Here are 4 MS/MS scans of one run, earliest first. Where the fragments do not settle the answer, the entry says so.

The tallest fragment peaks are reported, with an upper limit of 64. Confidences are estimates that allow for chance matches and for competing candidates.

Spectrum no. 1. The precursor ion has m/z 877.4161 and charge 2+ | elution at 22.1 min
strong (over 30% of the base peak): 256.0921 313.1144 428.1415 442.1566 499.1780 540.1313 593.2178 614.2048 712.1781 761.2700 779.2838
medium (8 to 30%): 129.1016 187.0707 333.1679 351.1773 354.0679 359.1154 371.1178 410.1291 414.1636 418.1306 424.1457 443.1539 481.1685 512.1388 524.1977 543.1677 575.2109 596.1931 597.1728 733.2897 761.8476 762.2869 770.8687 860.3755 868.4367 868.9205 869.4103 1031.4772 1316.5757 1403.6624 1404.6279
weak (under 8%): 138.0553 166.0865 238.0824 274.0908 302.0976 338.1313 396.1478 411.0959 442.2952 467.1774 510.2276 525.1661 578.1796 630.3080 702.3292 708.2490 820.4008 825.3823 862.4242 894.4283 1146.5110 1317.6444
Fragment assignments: none
Proposed peptides: no reliable match
Precursor neutral mass: 1752.818 Da

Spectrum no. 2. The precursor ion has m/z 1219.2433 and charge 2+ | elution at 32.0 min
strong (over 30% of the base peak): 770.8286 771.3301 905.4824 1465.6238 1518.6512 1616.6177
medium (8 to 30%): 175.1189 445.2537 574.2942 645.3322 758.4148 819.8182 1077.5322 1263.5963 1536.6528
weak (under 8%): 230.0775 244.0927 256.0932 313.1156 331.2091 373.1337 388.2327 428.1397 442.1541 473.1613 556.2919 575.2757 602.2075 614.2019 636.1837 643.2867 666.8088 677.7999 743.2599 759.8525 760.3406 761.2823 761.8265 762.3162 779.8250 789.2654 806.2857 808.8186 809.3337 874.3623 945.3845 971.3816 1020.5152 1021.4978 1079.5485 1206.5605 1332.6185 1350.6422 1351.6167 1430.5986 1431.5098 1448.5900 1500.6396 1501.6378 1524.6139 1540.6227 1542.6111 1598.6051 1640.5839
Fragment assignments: none
Proposed peptides: unassigned
Precursor neutral mass: 2436.472 Da

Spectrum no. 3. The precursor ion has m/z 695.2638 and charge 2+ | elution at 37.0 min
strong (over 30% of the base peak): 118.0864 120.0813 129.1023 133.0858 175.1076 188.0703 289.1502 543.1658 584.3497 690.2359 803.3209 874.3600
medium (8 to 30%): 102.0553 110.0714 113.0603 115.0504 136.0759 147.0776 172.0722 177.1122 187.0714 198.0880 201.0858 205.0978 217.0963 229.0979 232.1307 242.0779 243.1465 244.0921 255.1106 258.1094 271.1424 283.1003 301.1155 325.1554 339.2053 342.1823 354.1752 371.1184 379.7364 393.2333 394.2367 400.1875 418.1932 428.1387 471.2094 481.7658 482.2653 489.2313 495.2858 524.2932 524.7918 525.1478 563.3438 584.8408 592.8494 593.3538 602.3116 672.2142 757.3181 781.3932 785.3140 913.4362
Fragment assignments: none
Proposed peptides: no reliable match
Precursor neutral mass: 1388.513 Da

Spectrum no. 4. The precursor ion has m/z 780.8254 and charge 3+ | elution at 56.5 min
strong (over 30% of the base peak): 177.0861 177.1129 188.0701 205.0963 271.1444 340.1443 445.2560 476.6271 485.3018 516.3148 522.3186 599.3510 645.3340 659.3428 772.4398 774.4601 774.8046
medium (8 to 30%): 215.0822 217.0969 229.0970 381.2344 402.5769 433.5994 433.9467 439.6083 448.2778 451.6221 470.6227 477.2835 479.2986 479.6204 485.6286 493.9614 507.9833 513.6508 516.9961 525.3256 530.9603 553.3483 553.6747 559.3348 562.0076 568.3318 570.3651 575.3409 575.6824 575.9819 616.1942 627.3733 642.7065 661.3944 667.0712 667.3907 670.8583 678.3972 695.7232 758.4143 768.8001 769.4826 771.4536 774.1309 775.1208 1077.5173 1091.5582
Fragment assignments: none
Proposed peptides: unidentified
Precursor neutral mass: 2339.454 Da

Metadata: In terms of species, the sample is from Homo sapiens. Healthy donors gave serum before a meal and 3, 5, 7 and 9 h after a meal to follow how microbiota-derived (non-human) peptides in the bloodstream change over time after food intake. Serum peptidomes were searched against a combined human and human-microbiota protein database. Sample details: material: blood serum; clinical group: healthy; extract: endogenous peptides (below 10 kDa ultrafiltrate, C18 desalted). These peptides were analyzed without prior protease digestion. Instrument of acquisition: Q Exactive HF.